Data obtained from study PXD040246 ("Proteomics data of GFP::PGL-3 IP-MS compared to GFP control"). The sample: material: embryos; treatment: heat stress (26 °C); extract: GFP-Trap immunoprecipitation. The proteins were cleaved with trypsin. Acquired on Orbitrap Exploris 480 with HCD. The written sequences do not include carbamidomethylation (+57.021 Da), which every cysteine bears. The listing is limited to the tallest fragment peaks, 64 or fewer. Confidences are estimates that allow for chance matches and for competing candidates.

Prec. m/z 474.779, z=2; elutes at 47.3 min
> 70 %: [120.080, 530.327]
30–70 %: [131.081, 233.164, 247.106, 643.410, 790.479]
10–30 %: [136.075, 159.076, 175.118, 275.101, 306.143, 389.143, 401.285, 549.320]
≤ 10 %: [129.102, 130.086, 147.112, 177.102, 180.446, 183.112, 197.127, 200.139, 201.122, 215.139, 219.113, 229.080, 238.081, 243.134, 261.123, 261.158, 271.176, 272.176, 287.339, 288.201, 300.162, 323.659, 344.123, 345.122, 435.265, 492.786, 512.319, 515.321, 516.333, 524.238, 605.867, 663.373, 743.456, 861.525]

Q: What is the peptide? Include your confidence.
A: SAFIELIR
Confidence: fairly high
Alternatives: SAFLELIR [very low]

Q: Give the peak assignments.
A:
175.118	y1
288.201	y2
401.285	y3
530.327	y4
643.410	y5
790.479	y6
159.076	b2
306.143	b3
271.176	y2-NH3
512.319	y4-H2O
131.081	a2
215.139	internal IE-CO
219.113	internal AF
233.164	internal FI-CO
243.134	internal IE
261.158	internal FI
120.080	imm(F)